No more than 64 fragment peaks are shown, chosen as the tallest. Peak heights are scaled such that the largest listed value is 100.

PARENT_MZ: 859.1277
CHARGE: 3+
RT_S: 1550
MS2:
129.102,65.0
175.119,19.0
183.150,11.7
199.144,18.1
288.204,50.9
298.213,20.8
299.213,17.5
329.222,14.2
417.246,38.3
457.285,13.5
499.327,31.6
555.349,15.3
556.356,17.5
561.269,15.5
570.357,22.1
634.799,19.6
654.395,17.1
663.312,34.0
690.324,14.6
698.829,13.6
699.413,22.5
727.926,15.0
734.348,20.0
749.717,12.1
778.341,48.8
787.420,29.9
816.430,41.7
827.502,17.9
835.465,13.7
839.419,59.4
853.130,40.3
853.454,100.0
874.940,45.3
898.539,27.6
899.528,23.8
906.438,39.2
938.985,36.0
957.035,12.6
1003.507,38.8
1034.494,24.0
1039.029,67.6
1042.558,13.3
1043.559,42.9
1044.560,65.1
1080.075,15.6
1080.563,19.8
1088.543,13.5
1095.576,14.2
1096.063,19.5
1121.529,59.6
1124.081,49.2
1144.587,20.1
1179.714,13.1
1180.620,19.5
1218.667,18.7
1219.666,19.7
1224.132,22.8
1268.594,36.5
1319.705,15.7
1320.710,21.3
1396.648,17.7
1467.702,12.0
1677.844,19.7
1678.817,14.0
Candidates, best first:
1) KSIGLAEKAPIAQFSQKDMDELR [possible, 50%]
2) KSIGLAEKAPIAQFSQKDMDEIR [possible, 50%]
Neutral mass: 2574.361 Da
Fragment matches, assuming the first: 175.119 is y1; 288.204 is y2; 329.222 is b3; 417.246 is y3; 499.327 is b5; 561.269 is y9++; 570.357 is b6; 634.799 is y10++; 654.395 is b13++; 663.312 is y5; 690.324 is y11-NH3++; 698.829 is y11++; 699.413 is b7; 727.926 is b14++; 734.348 is y12++; 749.717 is y20+++; 778.341 is y6; 787.420 is y21+++; 816.430 is y22+++; 827.502 is b8; 835.465 is b16++; 839.419 is y14++; 853.130 is p-H2O+++; 853.454 is p-NH3+++; 874.940 is y15++; 898.539 is b9; 899.528 is b17++; 906.438 is y7; 938.985 is y16++; 957.035 is b18++; 1003.507 is y17++; 1034.494 is y8; 1039.029 is y18++; 1080.075 is b20++; 1095.576 is y19++; 1121.529 is y9; 1124.081 is y20++; 1144.587 is b21++; 1179.714 is b12; 1180.620 is y21++; 1224.132 is y22++; 1268.594 is y10; 1396.648 is y11; 1467.702 is y12; 1677.844 is y14

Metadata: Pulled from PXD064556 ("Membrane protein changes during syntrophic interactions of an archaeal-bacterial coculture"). Species listed for the study: Nitratidesulfovibrio vulgaris str. Hildenborough and Methanococcus maripaludis S2. Conditions of this sample: treatment: monoculture; material: whole cells; medium: CCMA medium, anaerobic, 37 °C; time: stationary phase. The peptides result from digestion with trypsin. The spectra come from Orbitrap Exploris 480, and fragmentation was by HCD.